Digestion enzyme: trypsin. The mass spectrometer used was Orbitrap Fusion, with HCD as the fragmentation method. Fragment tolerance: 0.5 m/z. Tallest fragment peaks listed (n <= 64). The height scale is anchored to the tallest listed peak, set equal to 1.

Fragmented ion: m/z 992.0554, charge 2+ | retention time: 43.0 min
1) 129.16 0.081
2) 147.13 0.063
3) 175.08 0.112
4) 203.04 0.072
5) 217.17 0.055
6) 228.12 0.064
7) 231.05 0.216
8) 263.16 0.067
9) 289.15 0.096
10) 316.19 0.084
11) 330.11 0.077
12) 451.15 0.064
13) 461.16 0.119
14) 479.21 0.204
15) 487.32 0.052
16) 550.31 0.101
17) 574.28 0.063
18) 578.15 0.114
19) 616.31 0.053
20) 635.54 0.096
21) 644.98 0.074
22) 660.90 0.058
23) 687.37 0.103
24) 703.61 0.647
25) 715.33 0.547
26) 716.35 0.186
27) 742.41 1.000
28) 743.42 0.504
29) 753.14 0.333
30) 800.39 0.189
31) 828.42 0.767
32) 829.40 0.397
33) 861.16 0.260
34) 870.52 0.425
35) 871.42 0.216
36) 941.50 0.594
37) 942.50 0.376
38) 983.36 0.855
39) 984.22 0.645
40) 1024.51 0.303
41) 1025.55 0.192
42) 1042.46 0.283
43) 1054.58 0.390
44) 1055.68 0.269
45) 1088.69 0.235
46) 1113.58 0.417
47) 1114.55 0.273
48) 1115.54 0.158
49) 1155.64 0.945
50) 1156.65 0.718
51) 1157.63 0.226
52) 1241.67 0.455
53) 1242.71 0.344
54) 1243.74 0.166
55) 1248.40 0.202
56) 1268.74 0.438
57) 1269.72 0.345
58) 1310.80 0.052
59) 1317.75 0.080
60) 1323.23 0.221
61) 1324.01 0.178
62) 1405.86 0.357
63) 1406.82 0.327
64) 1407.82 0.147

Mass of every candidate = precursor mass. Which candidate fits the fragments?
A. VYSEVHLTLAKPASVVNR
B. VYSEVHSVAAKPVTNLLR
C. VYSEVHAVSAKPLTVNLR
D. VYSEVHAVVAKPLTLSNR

Choice A, VYSEVHLTLAKPASVVNR.

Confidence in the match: almost certain
Assigned peaks:
175.08 → y1
263.16 → b2
289.15 → y2
451.15 → a4
461.16 → b4-18
479.21 → b4
487.32 → y4
550.31 → a5
574.28 → y5
578.15 → b5
660.90 → b12-18^2+
687.37 → a6
703.61 → y13^2+
715.33 → b6
716.35 → b6 isotope
742.41 → y7
743.42 → y7 isotope
753.14 → y14^2+
800.39 → a7
828.42 → b7
829.40 → b7 isotope
861.16 → y16^2+
870.52 → y8
871.42 → y8 isotope
941.50 → y9
942.50 → y9 isotope
983.36 → parent-18^2+
1024.51 → b9-18
1025.55 → b9-18 isotope
1042.46 → b9
1054.58 → y10
1055.68 → y10 isotope
1113.58 → b10
1114.55 → b10 isotope
1155.64 → y11
1156.65 → y11 isotope
1241.67 → b11
1242.71 → b11 isotope
1268.74 → y12
1269.72 → y12 isotope
1310.80 → a12
1405.86 → y13
1406.82 → y13 isotope